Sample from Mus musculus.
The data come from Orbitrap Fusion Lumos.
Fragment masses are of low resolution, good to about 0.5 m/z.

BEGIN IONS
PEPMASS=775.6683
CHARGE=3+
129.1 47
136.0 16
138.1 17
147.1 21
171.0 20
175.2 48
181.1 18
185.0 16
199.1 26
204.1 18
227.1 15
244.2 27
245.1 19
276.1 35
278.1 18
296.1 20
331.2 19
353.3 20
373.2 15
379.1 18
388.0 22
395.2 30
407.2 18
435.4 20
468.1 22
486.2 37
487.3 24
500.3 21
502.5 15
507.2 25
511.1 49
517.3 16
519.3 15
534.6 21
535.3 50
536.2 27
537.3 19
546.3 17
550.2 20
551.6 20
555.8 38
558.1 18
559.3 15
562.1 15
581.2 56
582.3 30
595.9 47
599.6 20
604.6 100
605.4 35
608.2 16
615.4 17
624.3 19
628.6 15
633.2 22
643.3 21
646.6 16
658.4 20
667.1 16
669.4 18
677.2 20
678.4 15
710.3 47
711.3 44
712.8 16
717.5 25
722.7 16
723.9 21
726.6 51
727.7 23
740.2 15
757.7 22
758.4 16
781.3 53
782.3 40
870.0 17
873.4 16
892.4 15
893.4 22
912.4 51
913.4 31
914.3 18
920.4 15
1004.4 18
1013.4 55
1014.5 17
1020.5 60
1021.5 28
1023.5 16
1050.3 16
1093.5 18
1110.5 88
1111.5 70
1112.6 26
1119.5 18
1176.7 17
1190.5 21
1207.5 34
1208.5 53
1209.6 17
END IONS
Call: KS[+79.9663]ISHPESGDPPTMAEGEGYR
Confidence in the match: uncertain
Could also be: KSIS[+79.9663]HPESGDPPTMAEGEGYR, outside chance; KSISHPES[+79.9663]GDPPTMAEGEGYR, outside chance
Localization is not certain.
Protein match: Acyl-coenzyme A thioesterase 11 (Acot11, Q8VHQ9) | Location: 24-44 | Protein's organism: Mus musculus | Neutral mass: 2323.983 Da
Annotation for the first candidate: {"604.6": "y11 2+", "1110.5": "y10", "1111.5": "y10 isotope", "1020.5": "b10-H3PO4", "581.2": "y5", "1013.4": "y9", "781.3": "y7", "912.4": "y8", "535.3": "b5-H3PO4", "511.1": "b10-H3PO4 2+", "175.2": "y1", "710.3": "y6", "555.8": "y10 2+", "1207.5": "y11", "913.4": "y8 isotope", "395.2": "y3", "1021.5": "b10-H3PO4 isotope", "507.2": "y4-NH3 or y9 2+", "633.2": "b5", "723.9": "b14-H3PO4 2+", "658.4": "b13-H3PO4 2+", "296.1": "b2", "1093.5": "y10-NH3", "278.1": "b2-H2O", "1014.5": "y9 isotope", "136.0": "imm Y", "608.2": "b11 2+ or b12-H3PO4 2+"}